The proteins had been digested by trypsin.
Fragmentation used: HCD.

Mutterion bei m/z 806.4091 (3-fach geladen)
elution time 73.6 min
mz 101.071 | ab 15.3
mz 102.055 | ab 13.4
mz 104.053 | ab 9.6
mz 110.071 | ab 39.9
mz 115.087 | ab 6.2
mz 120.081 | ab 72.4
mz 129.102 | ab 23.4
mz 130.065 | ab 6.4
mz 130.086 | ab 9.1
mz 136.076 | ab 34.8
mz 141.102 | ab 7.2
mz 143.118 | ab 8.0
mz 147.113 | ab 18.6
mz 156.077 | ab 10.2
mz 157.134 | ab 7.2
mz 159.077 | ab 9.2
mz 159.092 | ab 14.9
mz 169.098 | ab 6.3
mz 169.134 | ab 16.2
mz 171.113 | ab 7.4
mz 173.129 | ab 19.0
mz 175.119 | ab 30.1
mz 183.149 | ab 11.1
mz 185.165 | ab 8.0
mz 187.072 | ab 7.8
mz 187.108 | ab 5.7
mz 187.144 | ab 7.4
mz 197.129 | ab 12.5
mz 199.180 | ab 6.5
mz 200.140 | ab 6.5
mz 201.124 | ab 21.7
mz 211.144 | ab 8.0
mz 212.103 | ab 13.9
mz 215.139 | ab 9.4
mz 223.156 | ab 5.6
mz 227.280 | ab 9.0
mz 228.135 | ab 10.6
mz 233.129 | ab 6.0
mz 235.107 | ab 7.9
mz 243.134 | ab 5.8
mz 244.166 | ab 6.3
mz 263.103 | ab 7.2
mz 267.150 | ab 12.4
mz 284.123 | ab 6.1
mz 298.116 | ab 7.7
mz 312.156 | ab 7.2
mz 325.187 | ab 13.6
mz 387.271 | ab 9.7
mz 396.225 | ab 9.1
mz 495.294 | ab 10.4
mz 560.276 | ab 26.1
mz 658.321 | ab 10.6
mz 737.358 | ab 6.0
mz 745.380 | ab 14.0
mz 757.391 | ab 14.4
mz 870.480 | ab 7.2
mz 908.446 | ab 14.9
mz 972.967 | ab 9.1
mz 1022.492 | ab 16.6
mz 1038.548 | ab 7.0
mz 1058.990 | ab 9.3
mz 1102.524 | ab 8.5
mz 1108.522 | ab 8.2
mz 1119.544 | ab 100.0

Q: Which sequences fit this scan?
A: FDPVQAVINNSLPNYNEDVLR
Est. probability: 0.99

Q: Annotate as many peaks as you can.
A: {"175.119": "y1", "387.271": "y3", "745.380": "y6", "908.446": "y7", "1022.492": "y8", "1119.544": "y9", "560.276": "y9 2+", "263.103": "b2", "658.321": "b6", "757.391": "b7", "870.480": "b8", "1102.524": "y9-NH3", "235.107": "a2", "143.118": "internal AV-CO", "169.134": "internal PV-CO", "171.113": "internal AV", "173.129": "internal SL-CO", "183.149": "internal LP-CO", "197.129": "internal PV", "200.140": "internal VQ-CO", "201.124": "internal SL", "211.144": "internal LP", "212.103": "internal PN", "228.135": "internal VQ", "312.156": "internal DPV", "325.187": "internal PVQ", "396.225": "internal PVQA", "495.294": "internal PVQAV", "101.071": "Q immonium", "102.055": "E immonium", "120.081": "F immonium", "136.076": "Y immonium"}

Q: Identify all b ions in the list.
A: b2, b6, b7 and b8.